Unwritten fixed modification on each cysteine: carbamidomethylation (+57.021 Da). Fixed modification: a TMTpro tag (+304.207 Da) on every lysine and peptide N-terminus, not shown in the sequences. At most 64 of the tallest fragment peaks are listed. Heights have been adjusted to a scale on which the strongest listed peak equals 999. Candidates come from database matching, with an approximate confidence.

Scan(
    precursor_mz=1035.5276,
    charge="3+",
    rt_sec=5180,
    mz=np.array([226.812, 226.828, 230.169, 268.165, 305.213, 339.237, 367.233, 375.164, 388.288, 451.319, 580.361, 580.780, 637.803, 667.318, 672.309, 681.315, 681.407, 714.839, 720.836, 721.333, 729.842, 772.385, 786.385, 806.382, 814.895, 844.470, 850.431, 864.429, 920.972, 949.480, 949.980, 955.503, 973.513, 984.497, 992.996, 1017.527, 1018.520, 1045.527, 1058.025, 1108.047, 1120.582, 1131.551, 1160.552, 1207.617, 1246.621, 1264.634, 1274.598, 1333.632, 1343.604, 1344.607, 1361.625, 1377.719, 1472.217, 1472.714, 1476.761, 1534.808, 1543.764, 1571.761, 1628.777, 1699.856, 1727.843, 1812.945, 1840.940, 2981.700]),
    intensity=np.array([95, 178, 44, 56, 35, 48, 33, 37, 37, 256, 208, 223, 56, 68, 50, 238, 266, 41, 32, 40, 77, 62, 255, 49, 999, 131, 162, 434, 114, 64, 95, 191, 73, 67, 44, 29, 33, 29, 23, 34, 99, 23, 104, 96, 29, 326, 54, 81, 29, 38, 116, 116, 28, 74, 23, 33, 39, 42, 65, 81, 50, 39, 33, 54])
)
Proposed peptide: YRYEEDNSPLGVIGSFT(fo)YTEK, probability 0.90
Elemental formula: C128[13C]14H212N28[15N]4O45 | Calculated monoisotopic mass: 3103.5635 Da | Cleavages seen: 16 of 20 | Measured neutral mass: 3103.561 Da | Residues whose order the peaks leave open: Y1-E5
Peaks accounted for: 451.32 y1, 580.36 y2, 681.41 y3, 844.47 y4, 973.51 y5, 1120.58 y6, 1207.62 y7, 1264.63 y8, 1377.72 y9, 1045.53 b5, 1160.55 b6, 580.78 b6++, 1274.60 b7, 637.80 b7++, 1361.63 b8, 681.32 b8++, 729.84 b9++, 1571.76 b10, 786.39 b10++, 1628.78 b11, 814.90 b11++, 1727.84 b12, 864.43 b12++, 1840.94 b13, 920.97 b13++, 949.48 b14++, 993.00 b15++, 955.50 y5-H2O, 1246.62 y8-H2O, 1343.60 b8-H2O, 1344.61 b8-NH3, 672.31 b8-H2O++, 720.84 b9-H2O++, 721.33 b9-NH3++, 806.38 b11-NH3++, 1058.03 b16-NH3++, 1017.53 a5, 1333.63 a8, 1543.76 a10, 1699.86 a12, 1812.95 a13, 268.17 int(PLG), 367.23 int(PLGV), 305.21 tag ion, 949.98 b14++ M+1

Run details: The proteins were cleaved with trypsin. The mass spectrometer used for acquisition was Orbitrap Fusion Lumos.